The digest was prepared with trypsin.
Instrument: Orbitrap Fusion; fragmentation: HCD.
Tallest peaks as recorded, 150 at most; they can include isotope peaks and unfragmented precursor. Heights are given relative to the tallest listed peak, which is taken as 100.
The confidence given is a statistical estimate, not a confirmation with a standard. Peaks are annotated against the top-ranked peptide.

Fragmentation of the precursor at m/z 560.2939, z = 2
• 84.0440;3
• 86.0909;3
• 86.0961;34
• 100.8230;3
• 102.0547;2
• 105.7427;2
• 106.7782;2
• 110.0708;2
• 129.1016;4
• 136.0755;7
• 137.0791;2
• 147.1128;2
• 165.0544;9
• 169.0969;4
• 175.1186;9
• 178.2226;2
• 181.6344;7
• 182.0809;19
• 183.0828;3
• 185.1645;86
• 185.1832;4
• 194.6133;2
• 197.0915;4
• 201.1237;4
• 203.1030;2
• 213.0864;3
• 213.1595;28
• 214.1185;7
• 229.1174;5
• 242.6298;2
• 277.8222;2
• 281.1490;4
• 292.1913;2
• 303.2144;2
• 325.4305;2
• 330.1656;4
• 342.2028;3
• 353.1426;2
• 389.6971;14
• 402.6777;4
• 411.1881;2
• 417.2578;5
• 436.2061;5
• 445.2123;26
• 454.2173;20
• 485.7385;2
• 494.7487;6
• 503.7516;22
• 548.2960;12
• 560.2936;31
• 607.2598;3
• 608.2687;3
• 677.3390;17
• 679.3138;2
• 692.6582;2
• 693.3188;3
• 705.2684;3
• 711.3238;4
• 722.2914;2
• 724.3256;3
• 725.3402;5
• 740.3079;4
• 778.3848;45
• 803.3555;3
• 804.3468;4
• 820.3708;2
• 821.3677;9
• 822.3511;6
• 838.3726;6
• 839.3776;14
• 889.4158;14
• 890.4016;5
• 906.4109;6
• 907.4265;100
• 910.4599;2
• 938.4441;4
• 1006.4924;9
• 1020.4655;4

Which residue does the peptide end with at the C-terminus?
Arginine (R)

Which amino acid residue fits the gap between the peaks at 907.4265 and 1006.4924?
The spacing of 99.0659 matches valine (V), whose residue mass is 99.0684.

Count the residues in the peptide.
The peptide has 9 residues.

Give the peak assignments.
- y1, 175.1186
- y2, 303.2144
- y3, 417.2578
- y4, 548.2960
- y5, 677.3390
- y6, 778.3848
- y6++, 389.6971
- y7, 907.4265
- y7++, 454.2173
- y8, 1006.4924
- y8++, 503.7516
- b2, 213.1595
- b3, 342.2028
- y5-H2O++, 330.1656
- y7-H2O, 889.4158
- y7-NH3, 890.4016
- y7-H2O++, 445.2123
- y8-H2O++, 494.7487
- a2, 185.1645
- parent++, 560.2936
- internal-VE-CO, 201.1237
- internal-VE, 229.1174
- imm. E-H2O, 84.0440
- imm. L/I, 86.0961
- imm. E, 102.0547

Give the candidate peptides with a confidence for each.
LVETEMNKR
Certainty: 0.99

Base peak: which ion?
m/z 907.4265 is due to y7, that is, the last 7 residues (ETEMNKR), charge 1+.

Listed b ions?
b2 and b3.